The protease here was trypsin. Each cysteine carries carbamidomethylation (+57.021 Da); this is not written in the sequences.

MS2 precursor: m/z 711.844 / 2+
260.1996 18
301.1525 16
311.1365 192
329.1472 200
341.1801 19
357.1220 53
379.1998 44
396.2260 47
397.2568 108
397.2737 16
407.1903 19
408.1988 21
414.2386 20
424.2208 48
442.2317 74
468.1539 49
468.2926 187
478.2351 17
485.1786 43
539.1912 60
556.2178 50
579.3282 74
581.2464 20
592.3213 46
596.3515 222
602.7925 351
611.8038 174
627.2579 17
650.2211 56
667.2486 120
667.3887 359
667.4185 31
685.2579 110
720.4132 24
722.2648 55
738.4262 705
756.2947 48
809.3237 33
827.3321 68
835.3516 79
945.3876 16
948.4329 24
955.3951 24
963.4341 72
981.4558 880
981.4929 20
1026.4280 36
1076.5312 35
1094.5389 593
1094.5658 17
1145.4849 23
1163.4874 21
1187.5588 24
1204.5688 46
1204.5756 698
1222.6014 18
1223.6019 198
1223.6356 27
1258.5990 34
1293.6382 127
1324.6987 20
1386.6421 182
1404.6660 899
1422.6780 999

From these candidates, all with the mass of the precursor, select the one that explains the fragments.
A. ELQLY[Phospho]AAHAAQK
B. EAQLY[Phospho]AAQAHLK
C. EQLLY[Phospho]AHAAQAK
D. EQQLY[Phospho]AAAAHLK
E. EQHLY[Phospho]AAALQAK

Answer: B (EAQLY[Phospho]AAQAHLK). Matched b and y ions by option: 1 for A, 19 for B, 1 for C, 7 for D and 1 for E.

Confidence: high, 99%
Assignments: 260.20 is y2, 301.15 is a3, 311.14 is b3-H2O, 329.15 is b3, 357.12 is int(LY[Phospho]), 397.26 is y3, 408.20 is int(AQAH), 424.22 is b4-H2O, 442.23 is b4, 468.29 is y4, 485.18 is int(QLY[Phospho]), 556.22 is int(AQLY[Phospho]), 579.33 is y5-NH3, 596.35 is y5, 611.80 is y10++, 667.25 is b5-H2O, 667.39 is y6, 685.26 is b5, 738.43 is y7, 756.29 is b6, 809.32 is b7-H2O, 827.33 is b7, 955.40 is b8, 981.46 is y8, 1026.43 is b9, 1094.54 is y9, 1145.48 is b10-H2O, 1163.49 is b10, 1222.60 is y10, 1293.64 is y11, 1422.68 is p